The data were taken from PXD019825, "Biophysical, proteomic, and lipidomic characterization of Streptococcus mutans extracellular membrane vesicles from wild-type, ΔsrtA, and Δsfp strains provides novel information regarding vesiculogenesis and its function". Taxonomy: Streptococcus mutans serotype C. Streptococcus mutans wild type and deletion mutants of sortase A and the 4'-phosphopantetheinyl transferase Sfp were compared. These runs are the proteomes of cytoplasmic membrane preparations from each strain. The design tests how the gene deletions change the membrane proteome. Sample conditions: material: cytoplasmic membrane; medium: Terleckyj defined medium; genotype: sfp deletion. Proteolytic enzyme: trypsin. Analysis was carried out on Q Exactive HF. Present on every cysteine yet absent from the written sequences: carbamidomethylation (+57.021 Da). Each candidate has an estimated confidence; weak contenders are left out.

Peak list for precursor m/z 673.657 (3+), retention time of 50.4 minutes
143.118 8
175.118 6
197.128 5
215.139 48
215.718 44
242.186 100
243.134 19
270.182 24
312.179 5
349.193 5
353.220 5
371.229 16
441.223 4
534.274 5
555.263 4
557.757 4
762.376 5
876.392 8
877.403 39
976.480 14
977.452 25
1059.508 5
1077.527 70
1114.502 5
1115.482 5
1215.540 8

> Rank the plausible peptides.
ELLETAFTHTSYANEHR
How sure: confident

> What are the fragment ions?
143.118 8 ?
175.118 6 y1
197.128 5 ?
215.139 48 a2
215.718 44 ?
242.186 100 ?
243.134 19 b2
270.182 24 ?
312.179 5 y2
349.193 5 ?
353.220 5 ?
371.229 16 ?
441.223 4 y3
534.274 5 ?
555.263 4 y4
557.757 4 y9²⁺
762.376 5 ?
876.392 8 y7
877.403 39 ?
976.480 14 ?
977.452 25 y8
1059.508 5 ?
1077.527 70 ?
1114.502 5 y9
1115.482 5 ?
1215.540 8 y10

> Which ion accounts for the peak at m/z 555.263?
m/z 555.263, ion y4, the last 4 residues (NEHR), charge 1+.

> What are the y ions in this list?
y1, y2, y3, y4, y7, y8, y9 and y10.

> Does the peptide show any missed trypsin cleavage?
Zero.

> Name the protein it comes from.
Ribonuclease 3 (rnc, Q8DT66), residues 20 to 36.